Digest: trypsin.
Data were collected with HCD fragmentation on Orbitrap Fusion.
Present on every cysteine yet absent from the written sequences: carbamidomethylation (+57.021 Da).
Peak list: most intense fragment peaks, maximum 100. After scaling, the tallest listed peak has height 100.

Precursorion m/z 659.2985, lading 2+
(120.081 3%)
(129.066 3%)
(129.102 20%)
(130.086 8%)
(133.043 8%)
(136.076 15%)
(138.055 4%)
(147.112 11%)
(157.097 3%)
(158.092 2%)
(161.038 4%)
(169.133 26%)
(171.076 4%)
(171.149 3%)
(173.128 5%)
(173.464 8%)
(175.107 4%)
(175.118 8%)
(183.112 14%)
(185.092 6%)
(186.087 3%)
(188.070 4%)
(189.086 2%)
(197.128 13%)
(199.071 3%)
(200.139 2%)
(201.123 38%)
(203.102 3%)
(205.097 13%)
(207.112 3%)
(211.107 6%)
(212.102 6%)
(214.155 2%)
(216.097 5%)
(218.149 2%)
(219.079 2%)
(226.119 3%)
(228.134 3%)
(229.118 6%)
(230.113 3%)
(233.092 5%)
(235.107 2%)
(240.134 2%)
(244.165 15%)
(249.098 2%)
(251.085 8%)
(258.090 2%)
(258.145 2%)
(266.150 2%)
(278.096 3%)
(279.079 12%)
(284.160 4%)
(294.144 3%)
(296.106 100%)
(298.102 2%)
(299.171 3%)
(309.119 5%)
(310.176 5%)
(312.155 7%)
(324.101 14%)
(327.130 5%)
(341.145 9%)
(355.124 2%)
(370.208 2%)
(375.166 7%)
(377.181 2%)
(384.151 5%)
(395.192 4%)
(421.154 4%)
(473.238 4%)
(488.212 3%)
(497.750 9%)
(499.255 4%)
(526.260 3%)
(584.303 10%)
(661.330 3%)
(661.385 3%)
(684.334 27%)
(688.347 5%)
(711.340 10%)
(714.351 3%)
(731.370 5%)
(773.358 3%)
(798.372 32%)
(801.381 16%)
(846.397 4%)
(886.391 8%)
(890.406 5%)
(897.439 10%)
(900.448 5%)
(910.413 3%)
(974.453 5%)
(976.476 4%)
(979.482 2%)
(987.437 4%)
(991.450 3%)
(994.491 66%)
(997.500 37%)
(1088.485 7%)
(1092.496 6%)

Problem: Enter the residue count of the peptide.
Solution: It has 11 residues.

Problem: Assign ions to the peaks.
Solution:
- y(1) +R, 175.118
- y(4) +TYS, 526.260
- y(6) +GQ, 711.340
- y(7) +S, 798.372
- y(8) +V, 897.439
- y(9) +P, 994.491
- y(9)²⁺, 497.750
- b(2) +CY, 324.101
- b(3) +P, 421.154
- y(1)-NH3, 158.092
- y(9)-H2O, 976.476
- a(1), 133.043
- a(2), 296.106
- internal-PVS-H2O, 266.150
- internal-PVS, 284.160
- imm Y, 136.076

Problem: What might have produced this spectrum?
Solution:
* CYPVSGQTYSR - 0.99